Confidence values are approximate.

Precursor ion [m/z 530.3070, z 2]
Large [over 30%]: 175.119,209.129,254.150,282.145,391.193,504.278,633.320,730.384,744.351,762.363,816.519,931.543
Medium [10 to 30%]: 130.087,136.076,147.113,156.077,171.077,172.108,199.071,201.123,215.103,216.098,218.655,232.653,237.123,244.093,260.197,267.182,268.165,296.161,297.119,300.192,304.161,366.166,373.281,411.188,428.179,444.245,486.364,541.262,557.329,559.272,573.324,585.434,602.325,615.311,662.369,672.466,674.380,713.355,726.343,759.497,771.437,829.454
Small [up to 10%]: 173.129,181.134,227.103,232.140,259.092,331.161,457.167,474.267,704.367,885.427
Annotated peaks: y1 +K 147.11 | y2 +I 260.20 | y3 +I 373.28 | y4 +L 486.36 | y5 +V 585.43 | y6 +S 672.47 | y7 +S 759.50 | y8 +G 816.52 | y9 +D 931.54 | b2 +[Carbamidomethyl]-AD 244.09 | y1-NH3 130.09 | b5-H2O 457.17 | a2 216.10 | int SVL 300.19 | int GSSV 331.16
Proposed sequence: [Carbamidomethyl]-ADGSSVLIIK, 0.85
Monoisotopic mass: 1058.5972 Da | Error: +2.1 ppm | Intensity explained: 23% | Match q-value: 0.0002 | Protein's organism: Mus musculus

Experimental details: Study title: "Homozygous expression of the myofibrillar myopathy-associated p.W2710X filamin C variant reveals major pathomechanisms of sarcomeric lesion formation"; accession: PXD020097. Source species: Mus musculus. The sample: material: soleus muscle fiber sarcoplasm, laser-microdissected; extract: tryptic digest. The peptides come from proteins digested with trypsin. Spectrometer: Q Exactive.